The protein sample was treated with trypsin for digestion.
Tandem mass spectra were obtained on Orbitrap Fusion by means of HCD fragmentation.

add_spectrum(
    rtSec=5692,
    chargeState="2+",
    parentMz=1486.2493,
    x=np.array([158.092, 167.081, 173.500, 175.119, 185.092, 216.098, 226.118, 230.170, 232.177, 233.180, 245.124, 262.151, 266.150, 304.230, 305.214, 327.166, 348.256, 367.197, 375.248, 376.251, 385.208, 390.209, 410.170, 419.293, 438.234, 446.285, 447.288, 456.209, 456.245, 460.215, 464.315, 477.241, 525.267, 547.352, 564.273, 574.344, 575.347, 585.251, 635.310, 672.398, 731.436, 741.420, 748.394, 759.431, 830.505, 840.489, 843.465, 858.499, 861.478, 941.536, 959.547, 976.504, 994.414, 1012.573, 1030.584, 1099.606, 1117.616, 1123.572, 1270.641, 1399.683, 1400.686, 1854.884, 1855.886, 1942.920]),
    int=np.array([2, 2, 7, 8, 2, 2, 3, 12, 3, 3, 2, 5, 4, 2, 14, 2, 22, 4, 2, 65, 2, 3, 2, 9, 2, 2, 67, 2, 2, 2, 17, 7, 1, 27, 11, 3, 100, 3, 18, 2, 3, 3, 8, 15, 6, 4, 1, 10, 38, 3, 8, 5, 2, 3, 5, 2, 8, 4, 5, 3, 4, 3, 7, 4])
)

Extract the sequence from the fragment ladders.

The precursor at m/z 1486.2493, charge 2+, has a neutral mass of 2970.484 Da.

y fragments, read from the C-terminus, starting with one water and one proton (19.018):
y1 175.119: +156.101 = R
y2 262.151: +87.032 = S
y3 390.209: +128.058 = Q
y4 477.241: +87.032 = S
y5 564.273: +87.032 = S
y6 635.310: +71.037 = A
y7 748.394: +113.084 = L/I
y8 861.478: +113.084 = L/I
y9 976.504: +115.026 = D
y10 1123.572: +147.068 = F
y11 1270.641: +147.069 = F
y12 1399.683: +129.042 = E
y 1854.884: +455.201 = a gap, not read here
Delta mass, final y ion to intact peptide (MH+): 1116.61 = a gap, not read here

The b series is read from the N-terminus and starts from a proton (1.007):
b1 376.251: +375.244 = A with the terminal +304.21
b2 447.288: +71.037 = A
b3 575.347: +128.059 = Q
b4 672.398: +97.051 = P
b5 759.431: +87.033 = S
b6 858.499: +99.068 = V
b7 959.547: +101.048 = T
b8 1030.584: +71.037 = A
b9 1117.616: +87.032 = S

Partial sequence: (+304.21)-AAQPSVTAS{455.201}EFFDLLASSQSR. Leu and Ile weigh the same, so both are written L.

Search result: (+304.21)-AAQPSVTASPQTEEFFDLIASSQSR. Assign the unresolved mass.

The gap of 455.201 is PQTE, calculated 455.202.
Total: 2970.490 Da calculated, 2970.484 Da from the precursor.

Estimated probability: 0.99
Identified fragments: 175.119 y1 +R; 262.151 y2 +S; 390.209 y3 +Q; 477.241 y4 +S; 564.273 y5 +S; 635.310 y6 +A; 748.394 y7 +I; 861.478 y8 +L; 976.504 y9 +D; 1123.572 y10 +F; 1270.641 y11 +F; 1399.683 y12 +E; 1854.884 y16; 376.251 b1 +(+304.21)-A; 447.288 b2 +A; 575.347 b3 +Q; 672.398 b4 +P; 759.431 b5 +S; 858.499 b6 +V; 959.547 b7 +T; 1030.584 b8 +A; 1117.616 b9 +S; 158.092 y1-NH3; 245.124 y2-NH3; 460.215 y4-NH3; 843.465 y8-H2O; 741.420 b5-H2O; 840.489 b6-H2O; 941.536 b7-H2O; 1012.573 b8-H2O; 1099.606 b9-H2O; 348.256 a1; 419.293 a2; 547.352 a3; 731.436 a5; 830.505 a6; 167.081 internal PS-H2O; 185.092 internal PS; 216.098 internal SQ; 226.118 internal QP; 327.166 internal PQT; 385.208 internal PSVT; 410.170 internal FFD; 456.209 internal PQTE; 456.245 internal PSVTA; 585.251 internal PQTEE; 305.214 whole tag; 1400.686 y12 13C